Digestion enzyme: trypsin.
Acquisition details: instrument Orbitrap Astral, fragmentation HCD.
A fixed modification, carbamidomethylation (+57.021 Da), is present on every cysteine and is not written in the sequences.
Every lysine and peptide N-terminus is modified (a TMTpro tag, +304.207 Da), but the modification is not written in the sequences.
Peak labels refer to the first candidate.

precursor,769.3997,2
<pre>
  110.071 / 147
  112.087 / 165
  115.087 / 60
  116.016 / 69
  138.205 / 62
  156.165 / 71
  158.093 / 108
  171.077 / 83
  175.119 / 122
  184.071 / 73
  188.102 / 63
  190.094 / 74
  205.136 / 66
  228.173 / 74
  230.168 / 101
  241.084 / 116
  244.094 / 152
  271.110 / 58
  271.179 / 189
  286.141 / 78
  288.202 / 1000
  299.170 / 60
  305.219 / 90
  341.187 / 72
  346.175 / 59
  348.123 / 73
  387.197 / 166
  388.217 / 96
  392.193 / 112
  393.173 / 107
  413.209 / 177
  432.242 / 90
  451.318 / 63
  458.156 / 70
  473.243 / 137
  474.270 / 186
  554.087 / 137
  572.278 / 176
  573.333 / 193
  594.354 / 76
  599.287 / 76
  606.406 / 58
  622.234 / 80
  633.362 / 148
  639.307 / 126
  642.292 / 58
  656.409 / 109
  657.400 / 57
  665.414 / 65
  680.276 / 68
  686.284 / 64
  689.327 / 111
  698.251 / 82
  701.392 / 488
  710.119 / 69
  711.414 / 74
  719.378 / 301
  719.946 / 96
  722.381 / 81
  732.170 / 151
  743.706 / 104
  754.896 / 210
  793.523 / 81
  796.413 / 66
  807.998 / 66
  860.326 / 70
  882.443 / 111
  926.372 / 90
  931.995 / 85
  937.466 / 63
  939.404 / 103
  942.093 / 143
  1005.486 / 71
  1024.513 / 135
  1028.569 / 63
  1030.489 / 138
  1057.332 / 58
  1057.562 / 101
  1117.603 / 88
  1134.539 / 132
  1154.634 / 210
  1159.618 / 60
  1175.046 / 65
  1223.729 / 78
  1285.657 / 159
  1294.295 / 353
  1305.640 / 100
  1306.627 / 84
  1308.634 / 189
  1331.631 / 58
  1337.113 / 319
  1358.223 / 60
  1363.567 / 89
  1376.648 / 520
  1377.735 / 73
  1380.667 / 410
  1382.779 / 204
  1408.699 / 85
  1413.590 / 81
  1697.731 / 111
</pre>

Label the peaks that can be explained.
175.119 -> y1 +R, 288.202 -> y2 +L, 474.270 -> y4 +AD, 573.333 -> y5 +V, 701.392 -> y6 +Q, 722.381 -> b4, 158.093 -> y1-NH3, 271.179 -> y2-NH3, 1030.489 -> y9-H2O, 112.087 -> R-NH3 immonium

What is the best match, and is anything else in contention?
GQMTDQVADLR
Estimated confidence: 99%

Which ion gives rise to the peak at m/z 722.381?
The signal at m/z 722.381 is annotated b4: the first 4 residues (GQMT), charge 1+.

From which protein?
Vinculin (VCL, P18206), residues 329 to 339.

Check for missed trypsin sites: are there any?
No, none.